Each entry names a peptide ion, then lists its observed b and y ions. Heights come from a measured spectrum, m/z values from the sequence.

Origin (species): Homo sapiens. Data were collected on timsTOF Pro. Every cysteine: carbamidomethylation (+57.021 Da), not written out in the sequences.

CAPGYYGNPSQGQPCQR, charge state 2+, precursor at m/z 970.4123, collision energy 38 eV
386.149	150	b4
549.213	549	b5
560.261	999	y4
712.276	762	b6
745.341	462	y6
873.400	612	y7
883.340	549	b8
960.432	824	y8
1057.484	624	y9
1067.425	475	b10
1171.527	412	y10
1195.484	674	b11
1228.549	112	y11
1380.564	575	b13
1391.612	262	y12
1554.675	437	y13
1611.697	450	y14

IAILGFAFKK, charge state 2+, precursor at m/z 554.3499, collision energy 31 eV
422.276	543	y3
697.403	456	y6
810.487	999	y7
923.571	456	y8
994.608	158	y9

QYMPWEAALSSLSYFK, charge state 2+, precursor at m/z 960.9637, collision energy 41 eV
292.129	999	b2
294.181	55	y2
423.170	731	b3
457.245	305	y3
544.277	268	y4
744.393	207	y6
831.425	244	y7
835.344	79	b6
906.381	274	b7
944.509	512	y8
977.419	299	b8
1015.546	487	y9
1086.583	250	y10
1215.626	122	y11
1401.705	165	y12
1498.758	268	y13
1629.798	61	y14

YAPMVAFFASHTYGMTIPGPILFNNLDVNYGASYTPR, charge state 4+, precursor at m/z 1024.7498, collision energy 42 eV
272.172	552	y2
373.219	618	y3
514.743	999	y9^2+
536.283	394	y4
562.269	394	b5
564.278	565	y10^2+
623.315	473	y5
662.313	776	b12^2+
694.352	276	y6
743.845	289	b13^2+
751.373	697	y7
772.356	710	b14^2+
780.375	565	b7
865.910	592	y15^2+
914.437	552	y8
922.452	421	y16^2+
944.942	118	b17^2+
993.468	302	b18^2+
1027.521	526	y18^2+
1028.480	789	y9
1085.512	408	b10
1104.558	670	y20^2+
1127.047	552	b21^2+
1127.548	315	y10
1242.575	513	y11
1355.659	145	y12
1371.166	565	b25^2+
1486.682	368	b13
1583.745	289	y14

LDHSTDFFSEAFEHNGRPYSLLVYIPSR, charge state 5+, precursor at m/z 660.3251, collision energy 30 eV
359.204	166	y3
472.288	458	y4
635.351	486	y5
654.372	153	y11^2+
669.284	999	b6
732.422	347	y12^2+
734.420	264	y6
816.352	611	b7
886.484	527	y15^2+
995.938	527	b17^2+

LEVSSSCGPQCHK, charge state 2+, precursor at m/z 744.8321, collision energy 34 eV
243.134	815	b2
342.202	876	b3
429.234	292	b4
444.202	753	y3
516.266	323	b5
603.298	784	b6
669.314	830	y5
726.335	569	y6
820.351	369	b8
886.366	138	y7
917.403	430	b9
973.398	999	y8
1045.462	553	b10
1060.430	400	y9
1147.462	476	y10
1205.493	446	b11
1246.530	738	y11
1342.551	738	b12